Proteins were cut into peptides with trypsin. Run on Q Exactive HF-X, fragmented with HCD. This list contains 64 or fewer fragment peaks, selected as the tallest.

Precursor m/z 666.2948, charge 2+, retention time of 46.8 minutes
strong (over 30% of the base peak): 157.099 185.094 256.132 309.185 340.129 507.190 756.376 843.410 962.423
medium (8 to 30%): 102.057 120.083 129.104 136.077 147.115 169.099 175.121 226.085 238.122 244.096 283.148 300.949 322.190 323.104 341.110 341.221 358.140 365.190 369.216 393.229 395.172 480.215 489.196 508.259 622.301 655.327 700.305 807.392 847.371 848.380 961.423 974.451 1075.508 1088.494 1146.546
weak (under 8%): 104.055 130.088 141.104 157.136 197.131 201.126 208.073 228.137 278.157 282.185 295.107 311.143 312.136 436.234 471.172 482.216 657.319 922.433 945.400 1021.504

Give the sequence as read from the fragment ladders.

Converting the precursor at m/z 666.2948 (2+) to neutral mass gives 1330.575 Da.

The y series goes from the C-terminus, and its starting value is water plus a proton (19.018):
y1 175.121: +156.103 = R
y2 322.190: +147.069 = F
y3 393.229: +71.039 = A
y4 508.259: +115.030 = D
y5 655.327: +147.068 = F
y6 756.376: +101.049 = T
y7 843.410: +87.034 = S
y8 974.451: +131.041 = M
y9 1088.494: +114.043 = N
Spacing between the final y ion and MH+: 243.09 = possibly D + Q, or E + N, or G + W

b series (read from the N-terminus; start 1.007, a proton):
b2 244.096: +243.089 = possibly D + Q, or E + N, or G + W
b3 358.140: +114.044 = N

Partial sequence: (243.089 Da)NMSTFDAFR.

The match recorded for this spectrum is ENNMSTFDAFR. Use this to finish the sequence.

EN weighs 243.086, for the gap of 243.089.
Calculated mass 1330.561 Da; observed 1330.575 Da.

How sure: 0.99
Annotation: 102.057 -> a1, 104.055 -> imm(M), 120.083 -> imm(F), 175.121 -> y1, 226.085 -> b2-H2O, 244.096 -> b2, 322.190 -> y2, 340.129 -> b3-H2O, 341.110 -> b3-NH3, 358.140 -> b3, 393.229 -> y3, 471.172 -> b4-H2O, 508.259 -> y4, 655.327 -> y5, 756.376 -> y6, 843.410 -> y7, 974.451 -> y8, 1088.494 -> y9